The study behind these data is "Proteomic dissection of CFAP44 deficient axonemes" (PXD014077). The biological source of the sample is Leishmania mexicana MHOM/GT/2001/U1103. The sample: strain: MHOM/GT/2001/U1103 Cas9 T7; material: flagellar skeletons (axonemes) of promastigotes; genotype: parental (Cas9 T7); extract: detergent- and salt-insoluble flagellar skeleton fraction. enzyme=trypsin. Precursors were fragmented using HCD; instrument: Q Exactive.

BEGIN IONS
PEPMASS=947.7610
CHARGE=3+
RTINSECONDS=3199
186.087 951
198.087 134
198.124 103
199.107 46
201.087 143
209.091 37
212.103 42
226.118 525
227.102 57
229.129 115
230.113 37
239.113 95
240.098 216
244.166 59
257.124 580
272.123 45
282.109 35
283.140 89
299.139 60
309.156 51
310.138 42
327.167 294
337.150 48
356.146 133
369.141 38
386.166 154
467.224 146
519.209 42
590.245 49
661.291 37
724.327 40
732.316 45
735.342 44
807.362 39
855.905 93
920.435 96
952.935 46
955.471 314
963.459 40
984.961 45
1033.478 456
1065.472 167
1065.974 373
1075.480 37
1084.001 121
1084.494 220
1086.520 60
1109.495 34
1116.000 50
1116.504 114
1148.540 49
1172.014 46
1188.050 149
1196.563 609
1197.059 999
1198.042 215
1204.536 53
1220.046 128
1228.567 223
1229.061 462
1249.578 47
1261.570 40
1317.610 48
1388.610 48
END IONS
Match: NAAEPQTPEEYAAAIEEM[Oxidation]RQEYER
Probability: 90%
Modifications: oxidation on M18; Molecular formula: C119H181N33O46S; Precursor mass error: +1.8 ppm; Matched intensity: 70%; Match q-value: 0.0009; Taxon: Leishmania mexicana; Order taken from the database: N1-A2, P5-Q6, P8-A13, A14-R19, Q20-E21, Y22-R24
What each peak is:
y20-CH4SO 2+ iso1 1197.059
b2 186.087
y20-CH4SO 2+ 1196.563
b3 257.124
y20 2+ iso1 1229.061
y17-CH4SO 2+ 1033.478
y17 2+ iso1 1065.974
internal PQT 327.167
y20 2+ 1228.567
y18-CH4SO 2+ iso1 1084.494
b3-NH3 240.098
y17 2+ 1065.472
b4 386.166
y3 467.224
internal PEE 356.146
y20-NH3 2+ 1220.046
y18-CH4SO 2+ 1084.001
a3 229.129
y18 2+ iso1 1116.504
b3-H2O 239.113
internal PQT-H2O 309.156
y18 2+ 1116.000
internal PEEYA 590.245
internal AAE 272.123
y11 2+ 735.342
internal PEEY 519.209
y7-CH4SO 963.459
y5 724.327
b4-NH3 369.141